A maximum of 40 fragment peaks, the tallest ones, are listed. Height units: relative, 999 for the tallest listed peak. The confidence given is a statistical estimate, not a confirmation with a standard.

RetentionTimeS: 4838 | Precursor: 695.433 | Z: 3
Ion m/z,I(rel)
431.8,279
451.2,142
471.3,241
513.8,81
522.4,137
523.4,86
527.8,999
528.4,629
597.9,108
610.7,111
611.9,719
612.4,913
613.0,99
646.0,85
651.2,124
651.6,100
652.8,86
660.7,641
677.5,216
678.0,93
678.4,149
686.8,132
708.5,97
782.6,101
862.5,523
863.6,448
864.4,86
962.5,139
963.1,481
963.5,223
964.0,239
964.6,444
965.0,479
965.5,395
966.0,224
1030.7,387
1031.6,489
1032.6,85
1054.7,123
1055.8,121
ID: [TMTpro]-K[TMTpro]GFLPAPGWAK[TMTpro] (99%)
Mods: a TMTpro tag on the N-terminus, a TMTpro tag on K1 and a TMTpro tag on K11; Theoretical neutral mass: 2083.2764 Da; Share of listed intensity explained: 41%; Backbone bonds with an ion: 8 of 10; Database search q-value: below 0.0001; Measured neutral mass: 2083.277 Da; Order taken from the database: K1-G2, P5-A6
Ion assignments:
m/z 431.8: y5^2+
m/z 451.2: y1
m/z 471.3: b3^2+
m/z 522.4: y2
m/z 527.8: b4^2+
m/z 612.4: b6^2+
m/z 646.0: y9^2+
m/z 651.6: b7-H2O^2+
m/z 660.7: b7^2+
m/z 708.5: y3
m/z 862.5: y5
m/z 1030.7: y7
m/z 1054.7: b4

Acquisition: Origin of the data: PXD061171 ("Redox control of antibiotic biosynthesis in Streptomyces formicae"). The biological material was derived from Streptomyces formicae. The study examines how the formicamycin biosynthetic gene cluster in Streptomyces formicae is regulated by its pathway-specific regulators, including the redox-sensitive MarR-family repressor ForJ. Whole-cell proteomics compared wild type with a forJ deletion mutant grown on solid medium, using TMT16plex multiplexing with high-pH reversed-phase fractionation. Experimental condition: material: whole-cell biomass; medium: SFM agar; time: 5 days growth. Proteins were subjected to digestion with trypsin. Instrument and fragmentation method: Orbitrap Eclipse, CID. Fragments were measured at unit resolution, so match them within 0.5 m/z.